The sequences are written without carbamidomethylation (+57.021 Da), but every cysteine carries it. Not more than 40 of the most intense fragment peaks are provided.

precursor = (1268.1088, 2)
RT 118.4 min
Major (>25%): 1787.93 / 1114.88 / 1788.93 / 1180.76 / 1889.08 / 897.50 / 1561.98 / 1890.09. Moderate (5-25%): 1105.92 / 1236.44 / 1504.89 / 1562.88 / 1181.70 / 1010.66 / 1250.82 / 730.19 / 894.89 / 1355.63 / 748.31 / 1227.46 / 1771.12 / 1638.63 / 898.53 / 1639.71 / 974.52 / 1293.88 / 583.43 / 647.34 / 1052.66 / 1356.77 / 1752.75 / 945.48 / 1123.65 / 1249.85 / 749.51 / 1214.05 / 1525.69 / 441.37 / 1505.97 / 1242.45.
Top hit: M[Oxidation]CPIETPEGPNIGLINSLSSYAR
Probability: 70%
Lower-ranked matches: M[Oxidation]CPLETPEGPNIGLINSLSSYAR - 30%
Mass alone cannot separate the I and L versions.
Neutral mass: 2534.203 Da
Annotated peaks under the best match: {"583.43": "y5", "897.50": "y8 +NSL", "1010.66": "y9 +I", "1123.65": "y10 +L", "1180.76": "y11 +G", "1293.88": "y12 +I", "1504.89": "y14 +PN", "1561.98": "y15 +G", "1787.93": "y17 +PE", "894.89": "y17^2+", "1889.08": "y18 +T", "945.48": "y18^2+", "1114.88": "y21^2+ +PIE", "647.34": "b5", "748.31": "b6 +T", "974.52": "b8 +PE", "1242.45": "b11 +GPN", "1355.63": "b12 +I", "1525.69": "b14 +GL", "1638.63": "b15 +I", "1752.75": "b16 +N", "730.19": "b6-H2O", "749.51": "b6 iso1", "898.53": "y8 iso1", "1181.70": "y11 iso1", "1356.77": "b12 iso1", "1505.97": "y14 iso1", "1562.88": "y15 iso1", "1639.71": "b15 iso1", "1788.93": "y17 iso1", "1890.09": "y18 iso1"}

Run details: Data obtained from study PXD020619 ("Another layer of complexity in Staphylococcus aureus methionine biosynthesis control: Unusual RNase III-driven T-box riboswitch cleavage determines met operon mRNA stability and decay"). The specimen is from Staphylococcus aureus subsp. aureus str. Newman. Recorded for this sample: strain: Newman; material: cells; medium: chemically defined medium without methionine; treatment: methionine addition after methionine deprivation; dose: 10 mM methionine; time: 60 min after methionine addition; method: Orbitrap Elite, label-free. The proteins underwent trypsin digestion. Fragmentation by CID. Low-resolution MS/MS; allow 0.5 m/z on fragment masses.